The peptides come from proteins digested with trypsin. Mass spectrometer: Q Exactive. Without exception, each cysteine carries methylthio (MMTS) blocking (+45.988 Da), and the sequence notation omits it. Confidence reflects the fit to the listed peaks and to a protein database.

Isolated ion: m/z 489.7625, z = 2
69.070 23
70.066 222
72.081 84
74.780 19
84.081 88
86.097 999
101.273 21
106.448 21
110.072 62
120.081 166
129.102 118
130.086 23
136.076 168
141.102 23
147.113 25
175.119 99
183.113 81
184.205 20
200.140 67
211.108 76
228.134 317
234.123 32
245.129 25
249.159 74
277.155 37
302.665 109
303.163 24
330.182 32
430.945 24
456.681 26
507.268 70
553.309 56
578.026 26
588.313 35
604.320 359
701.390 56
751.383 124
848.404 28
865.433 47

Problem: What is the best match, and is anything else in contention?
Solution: INFPFNAR
Conf.: confident

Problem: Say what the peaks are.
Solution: {"y1 +R": 175.119, "y4 +FNA": 507.268, "y5 +P": 604.320, "y5++": 302.665, "y6 +F": 751.383, "y7 +N": 865.433, "b2 +IN": 228.134, "y7-NH3": 848.404, "b2-NH3": 211.108, "a2": 200.140, "internal-FP": 245.129, "immonium P": 70.066, "immonium L/I": 86.097, "immonium F": 120.081}

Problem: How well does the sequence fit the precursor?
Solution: The mass error is +2.2 ppm, as the calculated m/z is 489.7614.